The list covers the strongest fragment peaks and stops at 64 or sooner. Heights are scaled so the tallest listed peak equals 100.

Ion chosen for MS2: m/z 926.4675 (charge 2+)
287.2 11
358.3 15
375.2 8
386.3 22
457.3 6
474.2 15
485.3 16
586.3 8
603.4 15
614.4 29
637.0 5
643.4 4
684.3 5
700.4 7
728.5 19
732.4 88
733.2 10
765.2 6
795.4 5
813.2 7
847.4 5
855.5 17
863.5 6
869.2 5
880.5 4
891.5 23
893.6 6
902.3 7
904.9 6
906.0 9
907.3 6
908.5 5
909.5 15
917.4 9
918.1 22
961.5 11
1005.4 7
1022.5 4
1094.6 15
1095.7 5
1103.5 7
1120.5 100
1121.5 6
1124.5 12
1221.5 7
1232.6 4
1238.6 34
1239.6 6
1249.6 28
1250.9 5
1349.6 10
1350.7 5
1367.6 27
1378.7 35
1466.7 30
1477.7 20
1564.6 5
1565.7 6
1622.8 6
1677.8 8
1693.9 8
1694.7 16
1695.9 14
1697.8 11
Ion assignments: 375.2 y3; 474.2 y4; 603.4 y5; 732.4 y6; 847.4 y7; 961.5 y8; 1124.5 y9; 1238.6 y10; 1367.6 y11; 684.3 y11^2; 1466.7 y12; 1565.7 y13; 287.2 b1; 386.3 b2; 485.3 b3; 614.4 b4; 728.5 b5; 891.5 b6; 1005.4 b7; 1120.5 b8; 1249.6 b9; 1378.7 b10; 1477.7 b11; 1564.6 b12; 1677.8 b13; 1349.6 y11-18; 1103.5 b8-17; 1232.6 b9-17; 358.3 a2; 700.4 a5; 863.5 a6; 917.4 precursor-18^2; 733.2 y6 M+1; 1121.5 b8 M+1; 1239.6 y10 M+1
Rank 1: (tmt)-GVVENYNDEEVSIR (confidence 0.99)
Molecular formula: C76[13C]4H127N20[15N]O29; Calculated mass: 1850.9213 Da; Precursor mass error: -0.5 ppm; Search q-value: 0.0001; Measured neutral mass: 1850.920 Da

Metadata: Species sampled: Homo sapiens. Conditions of this sample: fraction: 5. Digest: trypsin. Run on Orbitrap Fusion Lumos, fragmented with CID. Fragment tolerance: 0.5 m/z.